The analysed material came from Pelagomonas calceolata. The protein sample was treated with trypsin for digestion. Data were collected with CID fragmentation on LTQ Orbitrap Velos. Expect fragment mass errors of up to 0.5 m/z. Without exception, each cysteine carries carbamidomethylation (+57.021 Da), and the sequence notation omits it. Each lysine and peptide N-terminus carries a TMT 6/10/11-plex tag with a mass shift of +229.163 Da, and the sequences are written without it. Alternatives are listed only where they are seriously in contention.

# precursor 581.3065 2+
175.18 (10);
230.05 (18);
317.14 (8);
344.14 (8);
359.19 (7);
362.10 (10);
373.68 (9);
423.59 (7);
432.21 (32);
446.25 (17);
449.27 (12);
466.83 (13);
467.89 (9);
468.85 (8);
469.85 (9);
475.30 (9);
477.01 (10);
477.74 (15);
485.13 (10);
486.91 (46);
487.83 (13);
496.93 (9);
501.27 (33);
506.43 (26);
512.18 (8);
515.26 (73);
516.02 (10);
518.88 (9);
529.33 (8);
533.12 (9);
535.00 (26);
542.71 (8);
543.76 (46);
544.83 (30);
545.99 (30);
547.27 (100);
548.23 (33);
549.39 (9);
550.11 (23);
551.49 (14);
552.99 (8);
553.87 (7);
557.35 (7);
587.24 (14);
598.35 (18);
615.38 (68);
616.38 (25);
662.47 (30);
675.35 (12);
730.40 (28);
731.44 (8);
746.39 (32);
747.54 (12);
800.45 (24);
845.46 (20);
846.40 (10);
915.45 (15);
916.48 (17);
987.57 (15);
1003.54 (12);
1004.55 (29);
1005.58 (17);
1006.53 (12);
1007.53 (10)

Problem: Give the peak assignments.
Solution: 175.18: y1, 615.38: y6, 730.40: y7, 432.21: b2, 547.27: b3, 675.35: b4, 746.39: b5, 916.48: b7, 987.57: b8, 598.35: y6-NH3, 529.33: b3-H2O, 845.46: y8 or b6, 548.23: b3 M+1, 616.38: y6 M+1, 731.44: y7 M+1, 747.54: b5 M+1

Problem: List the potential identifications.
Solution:
- SDDQAVAAR (very high)

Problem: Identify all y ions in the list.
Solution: y1, y6 and y7.

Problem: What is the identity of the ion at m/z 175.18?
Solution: m/z 175.18 is labelled y1, which refers to the last residue (R), charge 1+.

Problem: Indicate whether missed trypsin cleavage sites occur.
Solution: Zero missed sites.

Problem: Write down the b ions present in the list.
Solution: b2, b3, b4, b5, b7 and b8.